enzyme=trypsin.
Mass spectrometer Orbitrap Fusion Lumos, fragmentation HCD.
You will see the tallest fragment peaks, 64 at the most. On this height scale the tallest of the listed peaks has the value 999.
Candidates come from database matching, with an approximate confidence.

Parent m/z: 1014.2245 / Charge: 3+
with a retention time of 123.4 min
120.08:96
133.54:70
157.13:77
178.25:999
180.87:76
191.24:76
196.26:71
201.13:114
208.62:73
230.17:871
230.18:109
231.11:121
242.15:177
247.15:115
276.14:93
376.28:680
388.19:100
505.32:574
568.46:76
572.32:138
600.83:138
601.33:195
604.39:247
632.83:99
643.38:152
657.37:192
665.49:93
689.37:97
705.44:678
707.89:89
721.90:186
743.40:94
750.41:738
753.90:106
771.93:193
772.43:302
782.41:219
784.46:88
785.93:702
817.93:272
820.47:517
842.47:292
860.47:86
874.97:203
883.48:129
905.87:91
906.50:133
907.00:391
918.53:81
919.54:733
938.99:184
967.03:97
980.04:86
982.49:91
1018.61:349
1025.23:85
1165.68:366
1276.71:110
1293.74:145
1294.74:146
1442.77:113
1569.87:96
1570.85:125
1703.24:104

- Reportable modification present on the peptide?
  Yes. What should be reported: a TMT 6/10/11-plex tag on the N-terminus, oxidation on M1, carbamidomethylation on C2, a TMT 6/10/11-plex tag on K3 and a TMT 6/10/11-plex tag on K21.

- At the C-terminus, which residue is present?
  That is lysine (K).

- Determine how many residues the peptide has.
  21 residues.

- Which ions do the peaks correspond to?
  y1 +K[+229.1629] = 376.28, y2 +E = 505.32, y3 +V = 604.39, y4 +T = 705.44, y5 +D = 820.47, y6 +V = 919.54, y7 +V = 1018.61, y8 +F = 1165.68, y9 +Q = 1293.74, b7++ = 632.83, b8++ +L = 689.37, b9++ +E = 753.90, b10++ +G = 782.41, b11++ +A = 817.93, y9-NH3 = 1276.71, b9-CH4SO = 1442.77, b11-CH4SO = 1570.85, internal GAI = 242.15, Imm-F = 120.08, intact tag = 230.17, y9 iso1 = 1294.74

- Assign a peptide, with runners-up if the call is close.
  [+229.1629]-M[+15.9949]C[+57.0215]K[+229.1629]PSEGLEGAIQFVVDTVEK[+229.1629] - confident

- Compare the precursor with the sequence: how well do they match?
  The m/z should be 1014.2149 in theory, so the error is +9.4 ppm.

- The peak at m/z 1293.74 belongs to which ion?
  The ion y9 accounts for m/z 1293.74: the last 9 residues (QFVVDTVEK), charge 1+.